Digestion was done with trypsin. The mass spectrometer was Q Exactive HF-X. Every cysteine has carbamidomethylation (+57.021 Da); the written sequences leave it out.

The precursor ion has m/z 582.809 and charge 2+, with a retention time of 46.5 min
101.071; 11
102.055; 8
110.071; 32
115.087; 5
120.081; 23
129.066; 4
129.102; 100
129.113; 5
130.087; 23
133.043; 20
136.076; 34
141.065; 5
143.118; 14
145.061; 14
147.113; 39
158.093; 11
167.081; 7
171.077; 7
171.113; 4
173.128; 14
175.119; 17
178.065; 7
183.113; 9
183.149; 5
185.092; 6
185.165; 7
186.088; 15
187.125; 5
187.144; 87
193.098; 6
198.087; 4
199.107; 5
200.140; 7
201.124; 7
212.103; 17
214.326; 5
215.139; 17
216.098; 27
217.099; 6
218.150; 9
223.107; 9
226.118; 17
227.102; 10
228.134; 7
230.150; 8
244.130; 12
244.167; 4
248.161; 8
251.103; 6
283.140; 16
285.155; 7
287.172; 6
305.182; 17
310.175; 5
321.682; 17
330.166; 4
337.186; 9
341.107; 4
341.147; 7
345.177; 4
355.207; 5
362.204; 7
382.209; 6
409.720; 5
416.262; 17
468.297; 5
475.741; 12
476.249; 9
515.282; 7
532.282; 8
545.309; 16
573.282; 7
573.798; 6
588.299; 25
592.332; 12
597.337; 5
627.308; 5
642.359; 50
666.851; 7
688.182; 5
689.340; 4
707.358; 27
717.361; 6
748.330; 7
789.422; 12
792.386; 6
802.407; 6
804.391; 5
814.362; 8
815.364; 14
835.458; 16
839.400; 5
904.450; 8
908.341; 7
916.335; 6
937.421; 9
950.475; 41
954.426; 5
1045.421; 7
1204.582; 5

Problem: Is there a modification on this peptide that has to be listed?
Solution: Modifications to report: none.

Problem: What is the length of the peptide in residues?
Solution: 11 amino acid residues.

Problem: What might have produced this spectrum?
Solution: TLDKDSSISAK
Match probability: 99%

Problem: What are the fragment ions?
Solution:
129.102 → y1-18
187.144 → a2
950.475 → y9
147.113 → y1
707.358 → y7
130.087 → y1-17
305.182 → y3
215.139 → b2
835.458 → y8
592.332 → y6
475.741 → y9^2
218.150 → y2
532.282 → y10^2
201.124 → y2-17
573.282 → b5
200.140 → y2-18
573.798 → precursor-18^2
287.172 → y3-18
409.720 → y8-17^2
689.340 → y7-18
345.177 → y7-18^2
330.166 → b3

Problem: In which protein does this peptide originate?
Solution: Voltage-dependent anion-selective channel protein 2 (DPMN_181893, A0A9D4DEK2, Dreissena polymorpha), residues 225 to 235.